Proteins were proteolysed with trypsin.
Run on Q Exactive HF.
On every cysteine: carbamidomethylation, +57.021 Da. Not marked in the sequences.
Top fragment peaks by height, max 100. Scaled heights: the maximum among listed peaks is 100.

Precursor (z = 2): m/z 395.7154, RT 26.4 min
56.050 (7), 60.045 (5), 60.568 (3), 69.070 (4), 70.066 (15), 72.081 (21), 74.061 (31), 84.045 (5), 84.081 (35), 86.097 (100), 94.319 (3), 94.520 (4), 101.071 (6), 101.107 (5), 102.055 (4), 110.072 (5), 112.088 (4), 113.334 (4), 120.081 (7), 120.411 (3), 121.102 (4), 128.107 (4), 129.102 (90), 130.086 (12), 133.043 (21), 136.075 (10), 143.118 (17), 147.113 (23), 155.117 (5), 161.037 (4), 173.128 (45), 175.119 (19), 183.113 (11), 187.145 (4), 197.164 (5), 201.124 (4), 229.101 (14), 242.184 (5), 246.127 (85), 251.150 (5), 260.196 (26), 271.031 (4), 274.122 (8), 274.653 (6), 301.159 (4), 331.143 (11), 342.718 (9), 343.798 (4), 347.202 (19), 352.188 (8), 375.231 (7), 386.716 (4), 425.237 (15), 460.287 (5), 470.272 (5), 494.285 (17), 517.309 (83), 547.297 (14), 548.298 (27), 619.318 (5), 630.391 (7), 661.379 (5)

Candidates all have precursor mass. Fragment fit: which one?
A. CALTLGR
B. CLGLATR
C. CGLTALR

Result: B, CLGLATR. Number of matched b and y ions: 2 for A, 7 for B and 4 for C.

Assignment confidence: 98%
Assigned peaks: 86.097 imm L/I, 246.127 a2, 517.309 y5, 74.061 imm T, 133.043 a1, 347.202 y3, 175.119 y1, 331.143 b3, 274.122 b2, 630.391 y6, 460.287 y4, 112.088 imm R-NH3